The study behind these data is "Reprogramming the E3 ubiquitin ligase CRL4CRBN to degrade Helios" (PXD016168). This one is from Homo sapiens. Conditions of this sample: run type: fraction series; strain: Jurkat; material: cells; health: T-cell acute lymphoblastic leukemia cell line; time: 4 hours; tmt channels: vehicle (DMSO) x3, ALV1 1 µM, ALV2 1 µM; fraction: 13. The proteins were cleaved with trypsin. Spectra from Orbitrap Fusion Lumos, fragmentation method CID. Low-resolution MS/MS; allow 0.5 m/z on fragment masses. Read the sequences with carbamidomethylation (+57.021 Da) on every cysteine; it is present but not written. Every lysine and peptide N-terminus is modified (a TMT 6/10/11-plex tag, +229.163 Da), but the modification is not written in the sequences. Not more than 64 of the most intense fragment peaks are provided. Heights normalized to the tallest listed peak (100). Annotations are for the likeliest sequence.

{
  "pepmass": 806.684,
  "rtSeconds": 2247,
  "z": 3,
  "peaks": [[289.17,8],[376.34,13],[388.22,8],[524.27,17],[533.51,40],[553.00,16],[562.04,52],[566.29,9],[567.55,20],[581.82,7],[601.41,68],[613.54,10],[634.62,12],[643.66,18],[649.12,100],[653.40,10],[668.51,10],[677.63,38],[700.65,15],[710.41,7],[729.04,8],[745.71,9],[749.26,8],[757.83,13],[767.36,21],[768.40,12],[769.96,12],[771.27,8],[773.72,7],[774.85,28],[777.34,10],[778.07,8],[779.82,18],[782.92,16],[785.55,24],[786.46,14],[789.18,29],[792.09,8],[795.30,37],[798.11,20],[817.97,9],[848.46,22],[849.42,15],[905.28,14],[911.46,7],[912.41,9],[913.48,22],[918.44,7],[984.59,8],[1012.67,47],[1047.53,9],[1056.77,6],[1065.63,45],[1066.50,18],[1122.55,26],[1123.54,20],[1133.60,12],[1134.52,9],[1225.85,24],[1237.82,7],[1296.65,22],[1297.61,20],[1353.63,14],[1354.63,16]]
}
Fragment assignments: 289.17 -> y(3) +GGR; 566.29 -> y(6) +GGY; 653.40 -> y(7) +S; 710.41 -> y(8) +G; 767.36 -> y(9) +G; 911.46 -> y(11) +GS; 533.51 -> y(13)++ +PG; 562.04 -> y(14)++ +G; 643.66 -> y(15)++ +Y; 700.65 -> y(16)++ +N; 729.04 -> y(17)++ +G; 848.46 -> b(6); 1133.60 -> b(10); 1296.65 -> b(11) +Y; 649.12 -> b(11)++; 1353.63 -> b(12) +G; 677.63 -> b(12)++; 782.92 -> b(15)++ +PGG; 1047.53 -> y(13)-H2O; 524.27 -> y(13)-H2O++; 553.00 -> y(14)-H2O++; 668.51 -> b(12)-H2O++; 1056.77 -> b(22)-H2O++; 1065.63 -> b(22)++ or y(13); 1122.55 -> y(14) or b(24)++; 768.40 -> y(9) isotope; 849.42 -> b(6) isotope; 1134.52 -> b(10) isotope; 1297.61 -> b(11) isotope
Candidate sequences:
* N(-17.03)M(+15.99)GGPYGGGNYGPGGSGGSGGYGGR (medium)